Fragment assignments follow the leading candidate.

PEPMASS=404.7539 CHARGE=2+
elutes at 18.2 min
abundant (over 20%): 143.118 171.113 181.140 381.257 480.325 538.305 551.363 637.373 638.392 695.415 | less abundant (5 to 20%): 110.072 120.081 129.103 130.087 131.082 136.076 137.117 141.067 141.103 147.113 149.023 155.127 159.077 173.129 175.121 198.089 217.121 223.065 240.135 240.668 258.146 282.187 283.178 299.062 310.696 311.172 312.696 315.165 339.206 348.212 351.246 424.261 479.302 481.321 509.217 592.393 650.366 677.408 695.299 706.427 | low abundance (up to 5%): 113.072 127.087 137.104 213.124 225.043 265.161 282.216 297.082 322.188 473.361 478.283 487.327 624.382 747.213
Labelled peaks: int SA-CO at 131.082 | int SA-H2O at 141.067 | a2 at 143.118 | int SA at 159.077 | b2 at 171.113 | y1 at 181.140 | b3-H2O at 240.135 | y4++ at 240.668 | b3 at 258.146 | y2-NH3 at 265.161 | y2 at 282.187 | y6-H2O++ at 310.696 | b4-H2O at 311.172 | int GSAV at 315.165 | y7-H2O++ at 339.206 | y7++ at 348.212 | y3 at 381.257 | y4 at 480.325 | y5 at 551.363 | y6 at 638.392 | y7-H2O at 677.408 | y7 at 695.415
Possible sequences:
#1 LGSAVVTR[+6.0201] 0.99
Mods: a heavy SILAC label on R8; Elemental formula: C28[13C]6H63N11O11; Calculated monoisotopic mass: 807.4910 Da; Error: +2.8 ppm; Share of listed intensity explained: 58%; Backbone bonds with an ion: 7 of 7; Precursor neutral mass: 807.493 Da; Order not shown by the fragments: none

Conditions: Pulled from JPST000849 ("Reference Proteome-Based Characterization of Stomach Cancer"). The sample is from Homo sapiens. Recorded for this sample: strain: MKN-74; material: cells; health: stomach cancer; fraction: fraction 7. Protein digestion was performed with trypsin. Acquired on Q Exactive with HCD.